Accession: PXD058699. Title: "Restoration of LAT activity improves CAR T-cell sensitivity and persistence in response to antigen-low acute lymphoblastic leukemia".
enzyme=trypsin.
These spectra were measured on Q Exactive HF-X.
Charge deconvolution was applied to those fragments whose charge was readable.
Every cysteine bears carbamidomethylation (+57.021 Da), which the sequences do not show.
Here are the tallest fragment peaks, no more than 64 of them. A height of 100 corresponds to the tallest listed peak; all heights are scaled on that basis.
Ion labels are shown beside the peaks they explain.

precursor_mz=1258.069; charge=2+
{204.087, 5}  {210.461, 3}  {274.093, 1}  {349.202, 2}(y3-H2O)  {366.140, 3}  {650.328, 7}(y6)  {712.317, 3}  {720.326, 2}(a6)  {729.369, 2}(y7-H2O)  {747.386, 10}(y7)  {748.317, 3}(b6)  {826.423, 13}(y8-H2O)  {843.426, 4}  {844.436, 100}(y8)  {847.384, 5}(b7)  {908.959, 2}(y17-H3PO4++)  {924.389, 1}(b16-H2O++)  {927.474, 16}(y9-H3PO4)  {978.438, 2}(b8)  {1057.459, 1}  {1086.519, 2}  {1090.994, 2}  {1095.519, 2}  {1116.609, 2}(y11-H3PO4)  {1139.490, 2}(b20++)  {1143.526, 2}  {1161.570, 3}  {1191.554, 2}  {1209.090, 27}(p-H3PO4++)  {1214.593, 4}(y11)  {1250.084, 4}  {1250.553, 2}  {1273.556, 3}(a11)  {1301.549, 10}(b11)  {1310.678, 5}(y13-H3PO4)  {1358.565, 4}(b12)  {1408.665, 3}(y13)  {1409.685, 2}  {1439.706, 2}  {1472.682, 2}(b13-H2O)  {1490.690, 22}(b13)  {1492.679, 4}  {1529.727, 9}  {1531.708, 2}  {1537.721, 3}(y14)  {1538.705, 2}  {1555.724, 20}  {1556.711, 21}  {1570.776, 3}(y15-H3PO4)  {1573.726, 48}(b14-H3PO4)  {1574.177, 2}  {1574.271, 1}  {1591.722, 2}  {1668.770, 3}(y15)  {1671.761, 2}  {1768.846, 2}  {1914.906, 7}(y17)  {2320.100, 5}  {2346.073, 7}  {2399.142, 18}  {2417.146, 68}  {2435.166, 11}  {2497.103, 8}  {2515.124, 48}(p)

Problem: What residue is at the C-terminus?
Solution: It is lysine (K).

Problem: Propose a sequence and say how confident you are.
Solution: VEQEDFVMEGHGK[+4.0251]T[+79.9663]PPPGEESK[+4.0251]
Match confidence: high
Next best: none in contention